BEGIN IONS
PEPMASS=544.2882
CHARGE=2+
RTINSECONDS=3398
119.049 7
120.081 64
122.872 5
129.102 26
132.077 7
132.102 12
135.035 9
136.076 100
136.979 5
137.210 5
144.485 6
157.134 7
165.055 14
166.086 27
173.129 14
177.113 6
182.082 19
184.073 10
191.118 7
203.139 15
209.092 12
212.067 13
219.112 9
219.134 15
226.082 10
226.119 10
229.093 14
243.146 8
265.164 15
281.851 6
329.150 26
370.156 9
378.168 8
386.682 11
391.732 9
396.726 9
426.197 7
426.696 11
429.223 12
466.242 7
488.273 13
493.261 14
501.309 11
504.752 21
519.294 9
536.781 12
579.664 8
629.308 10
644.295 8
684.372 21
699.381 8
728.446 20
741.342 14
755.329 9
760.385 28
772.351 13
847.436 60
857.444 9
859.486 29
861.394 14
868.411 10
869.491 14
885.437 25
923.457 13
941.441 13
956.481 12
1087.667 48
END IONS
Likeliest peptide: NNMQRQLAL (confidence 99%)
Modifications: none
Molecular formula: C44H78N16O14S
Matched intensity: 20%
Backbone bonds with an ion: 6 of 8
Measured neutral mass: 1086.562 Da
Peak labels: y7 at 859.486; b7 at 885.437; y6 at 728.446; y2 at 203.139; b2 at 229.093; b6 at 772.351; b2-NH3 at 212.067; b8 at 956.481; y1 at 132.102; b6++ at 386.682; b7-NH3 at 868.411; b6-NH3 at 755.329; a7 at 857.444; b5 at 644.295; b6-NH3++ at 378.168

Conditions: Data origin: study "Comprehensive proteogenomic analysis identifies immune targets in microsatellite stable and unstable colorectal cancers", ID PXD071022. Source species: Homo sapiens. Experimental condition: material: primary tumor tissue (colon); clinical group: colorectal adenocarcinoma; extract: HLA class I peptides (W6/32 immunoprecipitation). Was there a digestion step? No, the peptides were measured without protease treatment. MS used: Orbitrap Ascend.